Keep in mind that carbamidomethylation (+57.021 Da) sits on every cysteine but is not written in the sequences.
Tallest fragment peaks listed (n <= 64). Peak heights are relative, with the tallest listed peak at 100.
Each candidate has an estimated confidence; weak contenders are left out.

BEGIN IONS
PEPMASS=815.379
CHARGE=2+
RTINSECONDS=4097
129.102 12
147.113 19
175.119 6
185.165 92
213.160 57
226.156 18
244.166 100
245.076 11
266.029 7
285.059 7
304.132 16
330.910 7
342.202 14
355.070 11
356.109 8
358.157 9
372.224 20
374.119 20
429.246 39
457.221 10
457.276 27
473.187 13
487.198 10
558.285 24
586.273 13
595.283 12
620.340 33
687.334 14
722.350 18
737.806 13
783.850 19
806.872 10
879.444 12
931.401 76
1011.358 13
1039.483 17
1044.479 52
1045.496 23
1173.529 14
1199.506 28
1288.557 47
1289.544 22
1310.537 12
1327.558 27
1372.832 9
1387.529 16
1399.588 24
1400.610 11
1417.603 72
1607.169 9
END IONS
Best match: LVEDEIDEEEGPQK [near certain, 98%]
PTMs: none | Elemental formula: C68H108N16O30 | Theoretical neutral mass: 1628.7417 Da | Backbone bonds with an ion: 10 of 13 | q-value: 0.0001 | Protein match: Sister chromatid cohesion protein PDS5 (PDS5, Q04264) | Residues: 1084-1097 | Order not shown by the fragments: L1-V2, D7-E8, P12-Q13
Peaks accounted for: 147.113 -> y1 | 372.224 -> y3 | 429.246 -> y4 | 558.285 -> y5 | 687.334 -> y6 | 931.401 -> y8 | 1044.479 -> y9 | 1173.529 -> y10 | 1288.557 -> y11 | 1417.603 -> y12 | 213.160 -> b2 | 342.202 -> b3 | 586.273 -> b5 | 129.102 -> y1-H2O | 1399.588 -> y12-H2O | 185.165 -> a2 | 806.872 -> p-NH3++ | 245.076 -> internal-ED | 356.109 -> internal-EDE-H2O | 374.119 -> internal-EDE | 473.187 -> internal-VEDE
Further peaks fit a co-eluting peptide: VGM(+15.99)QCCCVYGGVPK (2+), giving 244.166 -> y2 | 304.132 -> b3 | 457.276 -> y5 | 620.340 -> y6 | 879.444 -> y8 | 1011.358 -> b8 | 1199.506 -> y10 | 1327.558 -> y11 | 1387.529 -> b12

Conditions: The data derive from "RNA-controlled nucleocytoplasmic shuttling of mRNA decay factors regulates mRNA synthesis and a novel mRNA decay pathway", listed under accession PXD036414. The sample was taken from Saccharomyces cerevisiae. Experimental condition: treatment: anti-FLAG pull-down (bait Xrn1-FLAG); extract: SDS-PAGE in-gel tryptic digest. Cleaved with trypsin. MS instrument: Q Exactive | fragmentation: HCD.